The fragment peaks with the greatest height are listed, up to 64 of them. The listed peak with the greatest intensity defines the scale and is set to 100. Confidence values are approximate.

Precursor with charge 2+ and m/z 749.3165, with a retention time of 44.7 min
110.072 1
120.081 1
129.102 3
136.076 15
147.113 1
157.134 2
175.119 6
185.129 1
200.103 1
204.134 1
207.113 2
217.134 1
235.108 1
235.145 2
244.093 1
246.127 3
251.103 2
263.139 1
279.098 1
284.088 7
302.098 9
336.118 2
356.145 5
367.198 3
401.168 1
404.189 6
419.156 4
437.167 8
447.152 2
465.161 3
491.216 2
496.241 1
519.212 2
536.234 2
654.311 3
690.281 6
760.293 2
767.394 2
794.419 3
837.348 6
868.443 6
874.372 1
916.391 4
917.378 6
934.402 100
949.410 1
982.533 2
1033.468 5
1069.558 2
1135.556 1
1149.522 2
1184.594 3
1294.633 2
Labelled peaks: y1 +R (175.119), y3 +ND (404.189), y4 +D (519.212), y6 +GN (690.281), y7 +F (837.348), y8 +P (934.402), y9 +V (1033.468), b3 +EGD (302.098), b4 +Y (465.161), y8-H2O (916.391), y8-NH3 (917.378), b3-H2O (284.088), b4-H2O (447.152), a4 (437.167), internal-YV-CO (235.145), internal-DY-CO (251.103), internal-YV (263.139), internal-DY (279.098), internal-GDY (336.118), Imm-F (120.081), Imm-Y (136.076)
First choice: EGDYVPFGNDNDR
Confidence in the match: 99%
Modified residues: none
Monoisotopic mass: 1496.6168 Da
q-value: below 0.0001
Precursor neutral mass: 1496.618 Da
Further peaks fit a co-eluting peptide: IAQDSITLSAEYGK (2+, m/z 748.39): y1 (147.113), b2 (185.129), y2 (204.134), y3 (367.198), y4 (496.241), y6 (654.311), y7 (767.394), y8 (868.443)

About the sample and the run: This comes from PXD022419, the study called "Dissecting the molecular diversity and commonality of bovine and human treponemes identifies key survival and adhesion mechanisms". Recorded for this sample: organism: Treponema phagedenis; material: cell pellet. Protease used: trypsin. Instrument | Q Exactive.